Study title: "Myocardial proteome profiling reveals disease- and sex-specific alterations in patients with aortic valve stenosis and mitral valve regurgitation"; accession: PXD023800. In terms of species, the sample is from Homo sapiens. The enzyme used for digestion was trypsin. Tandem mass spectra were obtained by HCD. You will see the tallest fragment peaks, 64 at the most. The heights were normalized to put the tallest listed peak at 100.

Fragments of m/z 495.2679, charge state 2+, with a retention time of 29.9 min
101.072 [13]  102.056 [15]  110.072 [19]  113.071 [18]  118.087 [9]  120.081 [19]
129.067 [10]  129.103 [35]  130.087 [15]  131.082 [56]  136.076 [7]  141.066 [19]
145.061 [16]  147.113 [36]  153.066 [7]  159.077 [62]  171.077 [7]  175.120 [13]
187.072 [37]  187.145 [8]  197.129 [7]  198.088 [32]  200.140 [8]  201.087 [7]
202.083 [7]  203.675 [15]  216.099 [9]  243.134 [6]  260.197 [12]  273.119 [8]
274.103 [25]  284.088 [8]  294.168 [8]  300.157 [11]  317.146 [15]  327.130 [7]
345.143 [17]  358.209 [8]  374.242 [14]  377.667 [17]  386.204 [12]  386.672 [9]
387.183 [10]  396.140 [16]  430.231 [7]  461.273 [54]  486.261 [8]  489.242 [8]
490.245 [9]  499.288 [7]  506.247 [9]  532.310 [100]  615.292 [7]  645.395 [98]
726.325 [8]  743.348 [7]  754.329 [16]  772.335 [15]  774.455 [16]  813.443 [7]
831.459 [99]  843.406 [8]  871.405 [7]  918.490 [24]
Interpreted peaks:
- 532.310: y5
- 831.459: y8
- 645.395: y6
- 159.077: b2
- 131.082: a2
- 461.273: y4
- 187.072: int GE
- 147.113: y1
- 129.103: y1-H2O
- 198.088: b3-H2O
- 274.103: int SGE
- 918.490: y9
- 141.066: b2-H2O
- 345.143: b4
- 145.061: int SG
- 102.056: immonium E
- 317.146: a4
- 130.087: y1-NH3
- 374.242: y3
- 260.197: y2
- 386.204: int LASN
- 300.157: int GEL
- 216.099: b3
- 486.261: precursor-H2O++
- 273.119: int ASN
- 202.083: int SN
- 327.130: b4-H2O
- 813.443: y8-H2O
- 243.134: int EL
Proposed peptides: {"ASGELASNIK": "99%"}
Modified residues: none
Formula: C41H72N12O16
Calculated mass: 988.5189 Da
Explained intensity: 70%
Cleavages seen: 9 of 9
Source protein: Nebulin-related-anchoring protein (NRAP, Q86VF7)
Protein positions: 573-582
Organism: Homo sapiens
Neutral mass: 988.521 Da
Residues the ladder does not order: none